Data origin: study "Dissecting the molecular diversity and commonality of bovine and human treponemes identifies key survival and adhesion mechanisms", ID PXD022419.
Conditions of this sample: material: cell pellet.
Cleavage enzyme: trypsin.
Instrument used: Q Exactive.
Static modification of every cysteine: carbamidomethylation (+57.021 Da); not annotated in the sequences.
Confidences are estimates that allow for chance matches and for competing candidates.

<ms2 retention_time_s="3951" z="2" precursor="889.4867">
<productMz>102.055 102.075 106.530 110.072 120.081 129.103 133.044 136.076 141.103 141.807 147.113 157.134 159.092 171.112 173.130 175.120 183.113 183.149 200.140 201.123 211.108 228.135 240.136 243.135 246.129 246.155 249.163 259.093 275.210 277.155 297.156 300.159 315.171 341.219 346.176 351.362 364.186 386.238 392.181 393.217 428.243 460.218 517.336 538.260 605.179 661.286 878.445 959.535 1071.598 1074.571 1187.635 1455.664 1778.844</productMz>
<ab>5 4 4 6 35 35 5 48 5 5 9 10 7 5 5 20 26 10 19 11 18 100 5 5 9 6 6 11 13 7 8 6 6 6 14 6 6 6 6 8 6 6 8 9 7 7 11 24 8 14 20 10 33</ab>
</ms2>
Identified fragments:
y1: 147.113
y2: 275.210
y4: 517.336
y8: 959.535
y9: 1074.571
b2: 228.135
b3: 341.219
y1-H2O: 129.103
y3-H2O: 386.238
b2-NH3: 211.108
a2: 200.140
int(LS-CO): 173.130
int(LS-H2O): 183.113
int(LS): 201.123
int(LE): 243.135
int(YI-CO): 249.163
int(EE): 259.093
int(YI): 277.155
int(LSY-H2O): 346.176
int(LSY): 364.186
int(YID): 392.181
imm(E): 102.055
imm(Y): 136.076
Candidate peptides:
- LNLSYIDALEELEKK [confident]
Mass error: +4.4 ppm | Matched intensity: 59% | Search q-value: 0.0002 | Neutral mass: 1776.959 Da